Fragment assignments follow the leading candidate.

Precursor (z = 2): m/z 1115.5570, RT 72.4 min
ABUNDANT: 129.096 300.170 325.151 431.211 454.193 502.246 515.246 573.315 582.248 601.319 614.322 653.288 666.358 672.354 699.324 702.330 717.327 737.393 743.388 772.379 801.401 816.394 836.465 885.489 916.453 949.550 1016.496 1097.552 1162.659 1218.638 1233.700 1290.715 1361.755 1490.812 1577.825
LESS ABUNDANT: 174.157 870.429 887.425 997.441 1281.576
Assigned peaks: 666.358 = y6, 737.393 = y7 +A, 836.465 = y8 +V, 949.550 = y9 +I, 1162.659 = y11 +NV, 1233.700 = y12 +A, 1290.715 = y13 +G, 1361.755 = y14 +A, 1490.812 = y15 +E, 1577.825 = y16 +S, 325.151 = b3 +[Gln->pyro-Glu]-QNV, 454.193 = b4 +E, 582.248 = b5 +Q, 653.288 = b6 +A, 1281.576 = b13, 573.315 = y11-NH3 2+
Proposed sequence: [Gln->pyro-Glu]-QNVEQASEAGANVIVAGTSVFR [almost certain]
Formula: C95H152N28O34
Matched intensity: 51%
Bonds covered: 13 of 21
Observed mass: 2229.099 Da

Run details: The enzyme used for digestion was trypsin.